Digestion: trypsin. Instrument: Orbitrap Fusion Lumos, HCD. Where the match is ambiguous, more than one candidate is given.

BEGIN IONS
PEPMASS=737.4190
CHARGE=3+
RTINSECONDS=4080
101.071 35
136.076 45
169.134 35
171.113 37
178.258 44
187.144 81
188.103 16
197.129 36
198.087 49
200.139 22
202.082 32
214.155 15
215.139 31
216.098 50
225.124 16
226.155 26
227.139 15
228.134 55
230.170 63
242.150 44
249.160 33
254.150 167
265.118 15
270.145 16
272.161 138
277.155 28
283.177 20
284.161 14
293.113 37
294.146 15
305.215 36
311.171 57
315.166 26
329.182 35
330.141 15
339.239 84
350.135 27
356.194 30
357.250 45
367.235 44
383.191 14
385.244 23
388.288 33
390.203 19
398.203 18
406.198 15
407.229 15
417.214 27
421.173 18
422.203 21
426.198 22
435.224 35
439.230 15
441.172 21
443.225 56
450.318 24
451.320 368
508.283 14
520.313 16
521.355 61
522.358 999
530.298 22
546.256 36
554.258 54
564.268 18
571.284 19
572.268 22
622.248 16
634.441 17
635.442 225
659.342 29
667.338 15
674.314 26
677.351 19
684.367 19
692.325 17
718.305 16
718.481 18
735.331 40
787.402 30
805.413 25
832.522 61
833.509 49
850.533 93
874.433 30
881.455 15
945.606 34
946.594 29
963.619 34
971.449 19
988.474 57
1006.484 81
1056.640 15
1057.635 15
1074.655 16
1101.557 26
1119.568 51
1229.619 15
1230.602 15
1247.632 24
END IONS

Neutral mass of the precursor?
2209.235 Da, i.e. (m/z − 1.00728) × 3.

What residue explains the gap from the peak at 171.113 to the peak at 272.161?
gap=101.048; residue=threonine (T); residue mass=101.048

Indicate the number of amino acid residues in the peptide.
It has 18 residues.

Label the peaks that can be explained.
451.320	y1 +K[TMTpro]
522.358	y2 +A
635.442	y3 +I
850.533	y5 +NT
963.619	y6 +L
171.113	b2 +IG
272.161	b3 +T
385.244	b4 +I
677.351	b6 +YE
805.413	b8 +GA
1006.484	b10 +SN
1119.568	b11 +I
1247.632	b12 +Q
718.481	y4-H2O
832.522	y5-H2O
833.509	y5-NH3
945.606	y6-H2O
946.594	y6-NH3
1074.655	y7-NH3
254.150	b3-H2O
367.235	b4-H2O
530.298	b5-H2O
659.342	b6-H2O
787.402	b8-H2O
874.433	b9-H2O
988.474	b10-H2O
1101.557	b11-H2O
1229.619	b12-H2O
1230.602	b12-NH3
357.250	a4
187.144	internal-TI-CO
188.103	internal-NT-CO
197.129	internal-TI-H2O
198.087	internal-NT-H2O
200.139	internal-NI-CO
202.082	internal-SN
214.155	internal-IQ-CO
215.139	internal-TI
216.098	internal-NT
228.134	internal-NI
242.150	internal-IQ
249.160	internal-IY-CO
265.118	internal-YE-CO
277.155	internal-IY
293.113	internal-YE
311.171	internal-LNT-H2O
315.166	internal-SNI
329.182	internal-LNT
330.141	internal-GASN
350.135	internal-YEG
356.194	internal-NIQ
406.198	internal-IYE
421.173	internal-YEGA
435.224	internal-GTIY
443.225	internal-SNIQ
101.071	imm Q
136.076	imm Y
305.215	tag ion

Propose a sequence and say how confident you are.
1. IGTIYEGASNIQLNTIAK[TMTpro] - 99%